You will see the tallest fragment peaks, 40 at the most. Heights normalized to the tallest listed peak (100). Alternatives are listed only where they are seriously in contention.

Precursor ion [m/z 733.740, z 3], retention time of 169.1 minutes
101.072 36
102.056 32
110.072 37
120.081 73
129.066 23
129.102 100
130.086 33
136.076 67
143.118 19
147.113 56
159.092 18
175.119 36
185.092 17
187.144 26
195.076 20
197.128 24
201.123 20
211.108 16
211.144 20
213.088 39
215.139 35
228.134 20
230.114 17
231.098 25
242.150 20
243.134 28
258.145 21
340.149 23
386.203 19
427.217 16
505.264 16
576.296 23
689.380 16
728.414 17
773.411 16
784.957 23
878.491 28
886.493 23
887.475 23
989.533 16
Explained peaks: 101.072 [imm. Q], 102.056 [a1], 129.102 [y1-H2O], 130.086 [y1-NH3], 147.113 [y1], 213.088 [b2-H2O], 231.098 [b2], 242.150 [internal-LAG], 258.145 [y2-H2O], 386.203 [y3-H2O], 427.217 [b4-H2O], 505.264 [y4], 576.296 [y5], 689.380 [y6], 728.414 [y13++], 784.957 [y14++]
Match: ETLTGELAGLRQQIIATQEK
Match probability: 90%
Mods: none
Chemical formula: C94H163N27O33
Calculated monoisotopic mass: 2198.1907 Da
Precursor neutral mass: 2198.198 Da
Order not shown by the fragments: E1-T2, L3-E6, A8-I14, T17-E19

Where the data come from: The sample is from Homo sapiens. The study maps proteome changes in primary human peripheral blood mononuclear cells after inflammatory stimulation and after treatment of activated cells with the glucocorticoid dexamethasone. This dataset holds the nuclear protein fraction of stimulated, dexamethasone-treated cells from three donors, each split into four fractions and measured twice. Sample details: material: peripheral blood mononuclear cells; treatment: inflammatory stimulation plus dexamethasone; extract: nuclear proteins; method: Q Exactive LC-MS/MS. The peptides result from digestion with trypsin. For these spectra the fragmentation method was HCD.